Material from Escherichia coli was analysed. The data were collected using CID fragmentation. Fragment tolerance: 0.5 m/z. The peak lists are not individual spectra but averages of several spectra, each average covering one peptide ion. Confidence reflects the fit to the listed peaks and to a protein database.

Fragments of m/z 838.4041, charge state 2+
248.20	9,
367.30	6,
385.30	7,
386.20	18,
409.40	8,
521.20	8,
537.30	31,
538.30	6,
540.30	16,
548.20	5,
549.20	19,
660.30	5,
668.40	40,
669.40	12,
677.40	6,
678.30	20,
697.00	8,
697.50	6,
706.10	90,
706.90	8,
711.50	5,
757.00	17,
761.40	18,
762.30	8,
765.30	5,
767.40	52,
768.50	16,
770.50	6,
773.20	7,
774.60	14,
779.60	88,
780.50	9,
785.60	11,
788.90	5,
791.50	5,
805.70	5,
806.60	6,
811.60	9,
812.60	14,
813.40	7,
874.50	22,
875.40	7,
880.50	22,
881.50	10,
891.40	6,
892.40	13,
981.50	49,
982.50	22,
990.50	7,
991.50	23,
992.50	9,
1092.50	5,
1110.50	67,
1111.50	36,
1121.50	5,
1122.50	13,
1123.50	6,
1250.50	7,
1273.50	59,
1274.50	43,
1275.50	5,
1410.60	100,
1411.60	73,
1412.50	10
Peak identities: y12 (1410.60), y12^2 (706.10), y12+i (1411.60), y10 (1110.50), y11 (1273.50), y7 (767.40), y9 (981.50), y11+i (1274.50), y6 (668.40), y10+i (1111.50), y5 (537.30), b8-NH3 (991.50), y8 (880.50), y9+i (982.50), b5-NH3 (678.30), b4-NH3 (549.20), b3-NH3 (386.20), y7+i (768.50), y13^2 (774.60), b9-NH3 (1122.50), b7-NH3 (892.40), y6+i (669.40), y8+i (881.50), b8-NH3+i (992.50), b2-H2O (248.20), y3 (409.40), y12-H2O^2 (697.00), b8-H2O (990.50), b11-NH3 (1250.50), b3-H2O (385.30), b7-H2O (891.40), b5-H2O (677.40), b9-NH3+i (1123.50), b4-H2O (548.20), b9-H2O (1121.50), y10-H2O (1092.50)
Match: QHHYETIVMGASFR
Probability correct: 0.99
Could also be: none close
Chemical formula: C74H110N22O21S; Calculated mass: 1674.7937 Da; Explained intensity: 74%; Bonds covered: 10 of 13; Protein match: Transaldolase A (talA, P0A867); Taxon: Escherichia coli; Residues whose order the peaks leave open: G10-A11, S12-R14